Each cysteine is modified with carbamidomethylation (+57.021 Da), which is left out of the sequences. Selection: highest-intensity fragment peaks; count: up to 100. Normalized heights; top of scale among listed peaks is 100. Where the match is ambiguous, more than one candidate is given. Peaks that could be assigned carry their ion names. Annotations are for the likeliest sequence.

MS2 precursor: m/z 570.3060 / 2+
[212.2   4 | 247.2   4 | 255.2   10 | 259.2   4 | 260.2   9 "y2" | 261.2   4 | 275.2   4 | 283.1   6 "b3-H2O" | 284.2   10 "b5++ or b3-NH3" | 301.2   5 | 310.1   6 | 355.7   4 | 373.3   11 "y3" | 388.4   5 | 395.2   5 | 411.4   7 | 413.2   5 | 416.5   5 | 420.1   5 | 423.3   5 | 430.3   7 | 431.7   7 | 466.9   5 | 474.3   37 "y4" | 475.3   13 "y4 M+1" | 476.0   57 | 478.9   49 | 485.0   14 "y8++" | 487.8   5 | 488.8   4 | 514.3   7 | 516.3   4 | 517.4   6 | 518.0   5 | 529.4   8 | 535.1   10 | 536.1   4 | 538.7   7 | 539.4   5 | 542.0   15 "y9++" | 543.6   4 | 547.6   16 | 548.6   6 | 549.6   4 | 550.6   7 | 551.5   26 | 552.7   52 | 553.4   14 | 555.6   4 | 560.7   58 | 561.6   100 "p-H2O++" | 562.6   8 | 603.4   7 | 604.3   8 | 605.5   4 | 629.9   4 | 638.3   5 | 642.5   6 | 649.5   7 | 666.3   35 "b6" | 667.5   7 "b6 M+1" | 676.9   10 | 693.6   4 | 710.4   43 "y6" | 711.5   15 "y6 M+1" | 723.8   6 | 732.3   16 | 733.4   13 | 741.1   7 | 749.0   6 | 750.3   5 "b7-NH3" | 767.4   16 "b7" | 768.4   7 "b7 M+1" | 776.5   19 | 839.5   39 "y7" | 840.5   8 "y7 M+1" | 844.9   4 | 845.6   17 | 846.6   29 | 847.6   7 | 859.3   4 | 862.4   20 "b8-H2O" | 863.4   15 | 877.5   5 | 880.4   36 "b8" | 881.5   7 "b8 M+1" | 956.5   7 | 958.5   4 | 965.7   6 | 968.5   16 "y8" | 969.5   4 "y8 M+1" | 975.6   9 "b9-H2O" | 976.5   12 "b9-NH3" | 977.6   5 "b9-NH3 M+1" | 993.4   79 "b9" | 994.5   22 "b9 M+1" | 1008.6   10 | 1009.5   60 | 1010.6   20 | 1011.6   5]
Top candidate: GNEEHVTLIK
Certainty: 99%
Modified residues: none; Chemical formula: C49H82N14O17; Calculated monoisotopic mass: 1138.5982 Da; Precursor mass error: -0.7 ppm; Protein match: 14-3-3-like protein GF14-C (GF14C, Q6ZKC0); Position in protein: 75-84

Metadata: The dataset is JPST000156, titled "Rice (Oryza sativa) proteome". organism=Oryza sativa. Experimental condition: material: undifferentiated cultured cells; extract: tryptic digest. The protein sample was treated with trypsin for digestion. These spectra were measured on LTQ Orbitrap. MS2 resolution: low (0.5 m/z tolerance).